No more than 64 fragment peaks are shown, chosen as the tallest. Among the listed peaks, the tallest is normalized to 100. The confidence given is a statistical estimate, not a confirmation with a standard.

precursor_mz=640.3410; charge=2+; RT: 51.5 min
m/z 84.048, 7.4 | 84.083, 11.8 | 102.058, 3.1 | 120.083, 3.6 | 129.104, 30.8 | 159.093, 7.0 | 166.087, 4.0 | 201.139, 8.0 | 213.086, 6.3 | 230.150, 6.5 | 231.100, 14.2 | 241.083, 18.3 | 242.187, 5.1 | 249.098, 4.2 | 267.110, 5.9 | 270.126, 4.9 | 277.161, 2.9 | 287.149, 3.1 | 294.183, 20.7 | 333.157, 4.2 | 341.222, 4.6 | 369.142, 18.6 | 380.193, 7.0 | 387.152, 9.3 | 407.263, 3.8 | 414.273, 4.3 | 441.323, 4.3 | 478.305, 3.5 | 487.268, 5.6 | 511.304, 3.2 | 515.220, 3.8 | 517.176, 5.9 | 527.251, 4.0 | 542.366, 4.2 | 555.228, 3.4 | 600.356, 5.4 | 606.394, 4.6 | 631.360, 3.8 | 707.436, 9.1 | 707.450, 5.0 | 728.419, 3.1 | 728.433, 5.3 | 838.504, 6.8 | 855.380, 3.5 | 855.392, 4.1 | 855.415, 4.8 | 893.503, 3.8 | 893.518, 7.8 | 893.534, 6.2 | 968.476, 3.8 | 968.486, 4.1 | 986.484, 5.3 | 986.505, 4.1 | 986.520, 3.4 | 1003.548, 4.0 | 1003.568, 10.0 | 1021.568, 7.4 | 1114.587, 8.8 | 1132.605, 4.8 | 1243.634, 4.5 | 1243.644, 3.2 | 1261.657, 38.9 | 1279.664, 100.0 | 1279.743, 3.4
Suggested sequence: EEQWTKALKF
Estimated confidence: confident, 99%
Elemental formula: C60H90N14O17
Precursor mass error: +5.2 ppm
Bond coverage: 8 of 9
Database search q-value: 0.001
Organism: Homo sapiens
Residues whose order the peaks leave open: none
Peaks accounted for: 84.08 = imm. K-NH3 | 102.06 = a1 | 120.08 = imm. F | 159.09 = imm. W | 166.09 = y1 | 231.10 = a2 | 241.08 = b2-H2O | 277.16 = y2-NH3 | 294.18 = y2 | 369.14 = b3-H2O | 387.15 = b3 | 407.26 = y3 | 414.27 = internal TKAL | 441.32 = internal KALK | 478.31 = y4 | 487.27 = internal WTKA | 511.30 = y8²⁺ | 555.23 = b4-H2O | 606.39 = y5 | 707.45 = y6 | 855.39 = b7-H2O | 893.52 = y7 | 968.49 = b8-H2O | 986.48 = b8 | 1003.57 = y8-H2O | 1021.57 = y8 | 1114.59 = b9 | 1132.61 = y9-H2O | 1279.66 = precursor

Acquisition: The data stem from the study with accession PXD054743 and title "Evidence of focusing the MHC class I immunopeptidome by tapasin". Source organism: Homo sapiens. The study asks whether the peptide-editing chaperone tapasin focuses the MHC class I peptide repertoire toward high-affinity ligands. MHC class I peptides were eluted from 721.220 cells engineered to express tapasin and one of three closely related allomorphs: HLA-B*44:02 (tapasin dependent), HLA-B*44:05 (tapasin independent) or HLA-B*44:05 W147A (tapasin dependent). The peptides of each line were fractionated into pools and analysed by mass spectrometry. Conditions of this sample: strain: LCL 721.220; material: B-lymphoblast cell line; genotype: HLA-B*44:05 W147A mutant with tapasin; extract: MHC class I immunoaffinity purified peptides, acid eluted; fraction: 4. The peptides were not produced by a protease digestion step. Instrument = TripleTOF 5600.